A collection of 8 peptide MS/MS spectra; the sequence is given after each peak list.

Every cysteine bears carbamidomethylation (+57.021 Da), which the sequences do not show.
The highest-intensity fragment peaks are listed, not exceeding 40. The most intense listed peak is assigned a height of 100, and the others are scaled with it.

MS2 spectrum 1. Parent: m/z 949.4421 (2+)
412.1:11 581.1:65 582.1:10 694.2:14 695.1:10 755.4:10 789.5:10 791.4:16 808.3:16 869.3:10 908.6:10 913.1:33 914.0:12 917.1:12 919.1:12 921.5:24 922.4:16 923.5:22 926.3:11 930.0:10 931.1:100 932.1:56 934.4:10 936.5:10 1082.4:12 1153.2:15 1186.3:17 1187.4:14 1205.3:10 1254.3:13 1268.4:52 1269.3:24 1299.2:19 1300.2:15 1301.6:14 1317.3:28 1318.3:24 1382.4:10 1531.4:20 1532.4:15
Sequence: EWNSIDAM[+15.9949]QLIYENR
Confidence in the match: 90%
Molecular formula: C82H124N22O28S; Bonds covered: 5 of 14
Explained peaks: 412.1 = b3-H2O, 581.1 = y4, 582.1 = y4 iso1, 694.2 = y5, 1082.4 = y8, 1153.2 = y9, 1186.3 = b10-H2O, 1187.4 = b10-H2O iso1, 1268.4 = y10, 1269.3 = y10 iso1, 1317.3 = b11, 1318.3 = b11 iso1

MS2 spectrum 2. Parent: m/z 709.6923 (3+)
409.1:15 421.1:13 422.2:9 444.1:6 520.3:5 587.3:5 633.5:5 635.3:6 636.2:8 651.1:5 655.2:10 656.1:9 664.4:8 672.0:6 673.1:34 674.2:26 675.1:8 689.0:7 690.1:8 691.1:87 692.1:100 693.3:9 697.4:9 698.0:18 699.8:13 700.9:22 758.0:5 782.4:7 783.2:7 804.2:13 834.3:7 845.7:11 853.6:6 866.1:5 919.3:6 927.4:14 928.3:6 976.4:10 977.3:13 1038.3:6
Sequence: QFLASGGNSGGLQQFDVFVR
Confidence in the match: 90%
Molecular formula: C95H143N27O29; Bonds covered: 9 of 19
Explained peaks: 421.1 = y3, 520.3 = y4, 587.3 = b6-NH3, 633.5 = y11²⁺, 635.3 = y5, 664.4 = b14-H2O²⁺, 673.1 = b14²⁺, 782.4 = y6, 804.2 = b16²⁺, 919.3 = b10, 927.4 = b18²⁺, 976.4 = b11, 977.3 = b19²⁺

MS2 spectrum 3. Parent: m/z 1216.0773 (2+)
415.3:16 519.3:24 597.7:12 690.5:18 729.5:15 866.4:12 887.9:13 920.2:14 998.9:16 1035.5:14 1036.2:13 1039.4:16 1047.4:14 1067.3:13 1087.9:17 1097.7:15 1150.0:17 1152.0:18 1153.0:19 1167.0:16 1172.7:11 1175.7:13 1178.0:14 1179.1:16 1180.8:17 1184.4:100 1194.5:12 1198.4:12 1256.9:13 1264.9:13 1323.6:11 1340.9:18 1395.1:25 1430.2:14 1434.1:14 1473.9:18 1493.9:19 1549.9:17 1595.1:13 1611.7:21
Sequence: YPTTGTEALLM[+15.9949]GM[+15.9949]LTEGTSQAAR
Confidence in the match: 90%
Molecular formula: C101H167N27O38S2; Bonds covered: 4 of 22
Explained peaks: 690.5 = y7, 1047.4 = b10, 1180.8 = y11, 1194.5 = b11, 1493.9 = b14-H2O

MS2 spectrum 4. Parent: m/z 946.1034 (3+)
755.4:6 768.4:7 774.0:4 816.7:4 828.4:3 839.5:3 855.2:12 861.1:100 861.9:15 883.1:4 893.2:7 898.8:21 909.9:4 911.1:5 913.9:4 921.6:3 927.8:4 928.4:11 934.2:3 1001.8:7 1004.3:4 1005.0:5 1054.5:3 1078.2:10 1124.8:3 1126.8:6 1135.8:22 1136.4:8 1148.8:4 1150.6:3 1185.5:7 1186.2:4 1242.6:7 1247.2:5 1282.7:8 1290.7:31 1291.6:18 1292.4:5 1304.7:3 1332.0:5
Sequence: [+42.0106]-TLPNVDFTSHFGAYTEMQHQLSDR
Confidence in the match: 90%
Molecular formula: C124H182N34O41S; Bonds covered: 6 of 23
Explained peaks: 755.4 = y6, 768.4 = y13²⁺, 861.1 = y22³⁺, 898.8 = y23³⁺, 1078.2 = y18²⁺, 1135.8 = y19²⁺, 1290.7 = y22²⁺

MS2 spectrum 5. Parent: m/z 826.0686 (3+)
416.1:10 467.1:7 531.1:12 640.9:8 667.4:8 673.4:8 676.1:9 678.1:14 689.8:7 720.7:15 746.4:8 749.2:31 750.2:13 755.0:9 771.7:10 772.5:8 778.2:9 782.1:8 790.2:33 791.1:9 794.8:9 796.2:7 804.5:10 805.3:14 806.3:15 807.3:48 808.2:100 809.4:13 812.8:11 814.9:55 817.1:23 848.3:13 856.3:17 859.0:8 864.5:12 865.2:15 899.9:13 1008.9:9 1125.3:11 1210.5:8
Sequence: VGSGPSPPVGFQVAANYVAM[+15.9949]DPSGR
Confidence in the match: 90%
Molecular formula: C108H166N30O35S; Bonds covered: 8 of 24
Explained peaks: 416.1 = y4, 467.1 = b6-H2O, 531.1 = y5, 640.9 = b14²⁺, 667.4 = b15-H2O²⁺, 676.1 = b15²⁺, 678.1 = y6, 749.2 = y7, 750.2 = y7 iso1, 778.2 = b9, 807.3 = a10, 812.8 = y15-NH3²⁺ or y15-H2O²⁺, 814.9 = b17²⁺, 848.3 = y8, 864.5 = b18²⁺, 899.9 = b19²⁺ or y17²⁺, 1125.3 = y10

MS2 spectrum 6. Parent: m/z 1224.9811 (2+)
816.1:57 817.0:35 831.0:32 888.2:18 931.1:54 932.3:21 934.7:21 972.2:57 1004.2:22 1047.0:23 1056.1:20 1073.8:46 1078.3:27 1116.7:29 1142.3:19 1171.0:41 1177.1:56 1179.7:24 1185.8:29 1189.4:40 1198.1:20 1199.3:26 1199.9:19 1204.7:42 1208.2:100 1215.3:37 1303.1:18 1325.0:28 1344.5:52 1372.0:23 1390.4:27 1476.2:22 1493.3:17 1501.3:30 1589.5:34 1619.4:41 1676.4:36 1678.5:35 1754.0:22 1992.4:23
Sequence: CGSHAFNGNCEATLNYCASCR
Confidence in the match: 90%
Molecular formula: C96H145N33O35S4; Bonds covered: 6 of 20
Explained peaks: 816.1 = y6, 817.0 = y6 iso1, 831.0 = b8, 1004.2 = y17²⁺, 1116.7 = y19²⁺, 1215.3 = y10, 1344.5 = y11, 1501.3 = b14-H2O

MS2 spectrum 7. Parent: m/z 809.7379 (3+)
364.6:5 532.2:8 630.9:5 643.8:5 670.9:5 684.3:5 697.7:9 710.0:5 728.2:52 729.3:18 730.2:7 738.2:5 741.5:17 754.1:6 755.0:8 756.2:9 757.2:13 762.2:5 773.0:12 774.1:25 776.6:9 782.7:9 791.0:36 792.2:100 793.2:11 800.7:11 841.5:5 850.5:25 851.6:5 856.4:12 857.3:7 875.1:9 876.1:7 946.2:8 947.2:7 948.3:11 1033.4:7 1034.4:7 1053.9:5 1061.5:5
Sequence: GPYSEDLLASGGGYGFGAPVPIFR
Confidence in the match: 90%
Molecular formula: C113H163N27O33; Bonds covered: 8 of 23
Explained peaks: 364.6 = y6²⁺, 532.2 = y4, 684.3 = b14²⁺, 697.7 = y14²⁺, 728.2 = y6, 729.3 = y6 iso1, 741.5 = y15²⁺, 762.2 = b7, 776.6 = y16²⁺, 850.5 = b18²⁺, 856.4 = y8, 875.1 = b8, 876.1 = b8 iso1, 946.2 = b9, 948.3 = b20²⁺, 1033.4 = b10

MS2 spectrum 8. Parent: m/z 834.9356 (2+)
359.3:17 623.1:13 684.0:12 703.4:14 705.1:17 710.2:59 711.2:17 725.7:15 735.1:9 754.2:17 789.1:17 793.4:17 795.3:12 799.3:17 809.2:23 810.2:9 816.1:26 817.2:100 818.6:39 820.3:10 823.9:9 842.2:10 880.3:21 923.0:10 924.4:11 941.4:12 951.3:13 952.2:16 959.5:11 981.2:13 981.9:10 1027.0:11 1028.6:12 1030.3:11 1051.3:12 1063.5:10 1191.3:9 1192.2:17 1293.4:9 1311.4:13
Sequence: VIMTSSVAAVSYTPSR
Confidence in the match: 90%
Molecular formula: C72H121N19O24S; Bonds covered: 6 of 15
Explained peaks: 359.3 = y3, 623.1 = y5, 710.2 = y6, 711.2 = y6 iso1, 789.1 = b8, 809.2 = y7, 810.2 = y7 iso1, 842.2 = b9-H2O, 880.3 = y8, 941.4 = b10-H2O, 951.3 = y9, 959.5 = b10, 1191.3 = b12-H2O

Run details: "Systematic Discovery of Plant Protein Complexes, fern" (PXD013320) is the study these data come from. In terms of species, the sample is from Ceratopteris richardii. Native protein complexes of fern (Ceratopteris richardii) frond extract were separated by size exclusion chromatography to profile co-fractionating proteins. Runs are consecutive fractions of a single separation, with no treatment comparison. The protease here was trypsin. Instrument used: Orbitrap Fusion. Fragment m/z values are accurate only to about 0.5.